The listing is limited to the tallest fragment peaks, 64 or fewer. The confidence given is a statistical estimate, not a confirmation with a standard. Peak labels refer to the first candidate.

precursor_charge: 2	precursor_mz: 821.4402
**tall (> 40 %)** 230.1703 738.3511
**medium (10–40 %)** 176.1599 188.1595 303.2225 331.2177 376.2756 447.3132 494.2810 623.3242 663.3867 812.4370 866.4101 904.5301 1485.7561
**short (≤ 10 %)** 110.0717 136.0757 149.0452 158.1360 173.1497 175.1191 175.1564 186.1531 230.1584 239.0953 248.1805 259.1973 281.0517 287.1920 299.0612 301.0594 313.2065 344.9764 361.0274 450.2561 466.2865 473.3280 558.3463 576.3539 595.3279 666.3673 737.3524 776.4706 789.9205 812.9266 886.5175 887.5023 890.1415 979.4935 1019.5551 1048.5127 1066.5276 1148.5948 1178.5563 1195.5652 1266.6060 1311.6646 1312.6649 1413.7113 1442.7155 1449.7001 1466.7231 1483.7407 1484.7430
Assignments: y1 +K[TMT6plex] 376.2756, y2 +A 447.3132, y3 +E 576.3539, y4 +S 663.3867, y5 +L 776.4706, y6 +Q 904.5301, y7 +D 1019.5551, y8 +E 1148.5948, y9 +Y 1311.6646, b1 +[TMT6plex]-T 331.2177, b2 +Y 494.2810, b3 +E 623.3242, b4 +D 738.3511, b5 +Q 866.4101, b6 +L 979.4935, b7 +S 1066.5276, b8 +E 1195.5652, b9 +A 1266.6060, y3-H2O 558.3463, y6-H2O 886.5175, y6-NH3 887.5023, b7-H2O 1048.5127, a1 303.2225, a2 466.2865, a3 595.3279, prec-H2O^2 812.4370, prec-NH3^2 812.9266, immonium Y 136.0757, whole tag 230.1703
Candidate: [TMT6plex]-TYEDQLSEAK[TMT6plex]
Chance of being right: 0.99
Also possible: none found
PTMs: a TMT 6/10/11-plex tag on the N-terminus and a TMT 6/10/11-plex tag on K10
Molecular formula: C66[13C]8H118N14[15N]2O25
Matched intensity: 74%
Bond coverage: 9 of 9
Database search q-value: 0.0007
From protein: Myosin-7B (Myh7b, A2AQP0)
Taxon: Mus musculus
Neutral mass: 1640.866 Da

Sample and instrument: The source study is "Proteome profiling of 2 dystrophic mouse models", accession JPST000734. Species of origin: Mus musculus. The sample: strain: C57BL/6 background; material: tibialis anterior muscle; health: mixed: healthy and Duchenne muscular dystrophy models; time: 16 weeks of age; multiplexed genotypes: wild type, mdx, mdx52 (3 mice each); fraction: IEF fraction 25. The peptides come from proteins digested with trypsin. Note that the data were acquired on Q Exactive with HCD fragmentation.